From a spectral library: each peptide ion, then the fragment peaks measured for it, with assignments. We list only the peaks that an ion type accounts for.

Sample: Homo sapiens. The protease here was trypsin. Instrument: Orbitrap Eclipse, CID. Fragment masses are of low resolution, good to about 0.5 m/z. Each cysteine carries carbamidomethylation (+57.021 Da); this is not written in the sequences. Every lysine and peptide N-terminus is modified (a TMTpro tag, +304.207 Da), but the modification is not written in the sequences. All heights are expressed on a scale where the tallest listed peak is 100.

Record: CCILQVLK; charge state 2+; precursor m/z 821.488
451.3 100.0% y1
564.4 76.9% y2
565.5 24.6% y2 iso1
625.4 22.9% b2
663.5 46.9% y3
738.4 41.8% b3
791.5 47.5% y4
792.6 20.4% y4 iso1
812.4 19.1% prec-H2O^2+
851.5 48.3% b4
904.6 33.8% y5
979.5 62.5% b5
1078.6 84.9% b6
1079.6 18.7% b6 iso1
1177.7 19.7% y7
1191.7 87.6% b7
1192.7 26.0% b7 iso1
Match probability: 99%

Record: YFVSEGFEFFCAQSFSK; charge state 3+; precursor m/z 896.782
451.3 42.5% y1
468.3 10.6% b1
538.4 100.0% y2
539.4 19.9% y2 iso1
632.4 17.8% b8^2+
667.3 7.7% y3-H2O
685.4 49.6% y3
686.4 9.7% y3 iso1
706.0 21.0% b9^2+
713.6 8.4% y9^2+
714.4 31.5% b3
715.4 8.7% b3 iso1
772.4 42.3% y4
773.4 12.1% y4 iso1
779.6 30.8% b10^2+
801.5 11.8% b4
859.6 23.2% b11^2+
882.5 8.0% y5-H2O
959.1 29.4% b13^2+
971.5 10.3% y6
993.5 55.8% b14-H2O^2+
1002.7 97.2% b14^2+
1067.2 96.1% b15-H2O^2+
1119.8 35.7% b16^2+
1131.5 11.8% y7
1134.6 11.7% b7
1263.5 21.9% b8
1264.7 14.8% b8 iso1
1410.7 15.2% b9
1411.7 13.7% b9 iso1
1557.7 18.8% b10
1558.7 14.6% b10 iso1
Match probability: 99%

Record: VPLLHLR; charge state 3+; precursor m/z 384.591
175.1 5.0% y1
213.2 28.0% y3^2+
251.2 32.8% b2^2+
269.8 26.5% y4^2+
288.3 33.0% y2
364.2 2.0% b4^2+
374.9 54.6% y6^2+
404.3 96.5% b1
405.3 12.1% b1 iso1
425.3 100.0% y3
426.2 18.3% y3 iso1
432.8 16.9% b5^2+
489.4 3.0% b6^2+
538.3 75.0% y4
539.3 17.2% y4 iso1
586.4 2.6% a3
614.4 79.0% b3
615.4 14.7% b3 iso1
651.4 8.4% y5
652.4 2.0% y5 iso1
727.5 17.8% b4
728.5 5.0% b4 iso1
748.4 10.4% y6
749.5 3.1% y6 iso1
Match probability: 99%